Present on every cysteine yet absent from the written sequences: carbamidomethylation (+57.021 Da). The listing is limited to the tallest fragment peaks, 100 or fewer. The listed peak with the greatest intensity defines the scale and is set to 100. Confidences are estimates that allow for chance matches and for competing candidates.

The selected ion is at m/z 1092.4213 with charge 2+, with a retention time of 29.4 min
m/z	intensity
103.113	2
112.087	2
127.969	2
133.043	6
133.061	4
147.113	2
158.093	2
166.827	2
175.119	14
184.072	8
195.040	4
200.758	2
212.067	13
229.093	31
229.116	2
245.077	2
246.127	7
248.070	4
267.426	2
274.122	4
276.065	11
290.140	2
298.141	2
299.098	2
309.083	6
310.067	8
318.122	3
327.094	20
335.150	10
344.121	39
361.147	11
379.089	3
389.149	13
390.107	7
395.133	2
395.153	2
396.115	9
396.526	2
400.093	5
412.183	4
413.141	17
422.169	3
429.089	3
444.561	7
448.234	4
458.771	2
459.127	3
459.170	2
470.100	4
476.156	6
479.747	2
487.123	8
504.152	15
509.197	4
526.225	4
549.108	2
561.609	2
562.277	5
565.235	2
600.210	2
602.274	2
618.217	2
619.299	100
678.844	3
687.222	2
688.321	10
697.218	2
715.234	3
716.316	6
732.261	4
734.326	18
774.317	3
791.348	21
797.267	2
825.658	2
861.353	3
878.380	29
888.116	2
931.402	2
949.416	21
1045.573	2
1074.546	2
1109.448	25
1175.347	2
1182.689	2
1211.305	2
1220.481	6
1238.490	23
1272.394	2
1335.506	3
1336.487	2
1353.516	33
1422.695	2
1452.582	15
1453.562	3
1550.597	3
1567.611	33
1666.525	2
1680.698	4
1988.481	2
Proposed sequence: NNDCIDVDECASGN(+0.98)GNLCR
Confidence in the match: 0.99
Modifications: deamidation on N14
Calculated monoisotopic mass: 2182.8314 Da
Explained intensity: 76%
Protein: Fibrillin-1 (FBN1, P35555)
Organism: Homo sapiens
Neutral mass: 2182.828 Da
Ion assignments: imm. R-NH3 at 112.09; imm. C(cam) at 133.04; y1-NH3 at 158.09; y1 at 175.12; b2-NH3 at 212.07; b2 at 229.09; internal ID at 229.12; internal DE at 245.08; internal CI-CO at 246.13; internal DC-CO at 248.07; internal CI at 274.12; internal DC at 276.07; y2-NH3 at 318.12; b3-NH3 at 327.09; y2 at 335.15; b3 at 344.12; internal DCI at 389.15; internal NDC at 390.11; y3 at 448.23; internal DVDE at 459.17; a4 at 476.16; b4-NH3 at 487.12; b4 at 504.15; y4 at 562.28; b5-NH3 at 600.21; y5-NH3 at 602.27; y5 at 619.30; b6-NH3 at 715.23; b6 at 732.26; y6 at 734.33; y7-NH3 at 774.32; y7 at 791.35; y8-NH3 at 861.35; y8 at 878.38; y9-H2O at 931.40; y9 at 949.42; y10 at 1109.45; y11-H2O at 1220.48; y11 at 1238.49; y12-H2O at 1335.51; y12-NH3 at 1336.49; y12 at 1353.52; y13 at 1452.58; y14-NH3 at 1550.60; y14 at 1567.61; y15 at 1680.70

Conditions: The sample comes from Homo sapiens. Recorded for this sample: clinical group: histologically normal; time: adult; material: adrenal gland; extract: basic reversed-phase peptide fractionation; method: basic reversed-phase fractionation, LTQ Orbitrap Velos; fraction: 30. The experiment used HCD for fragmentation.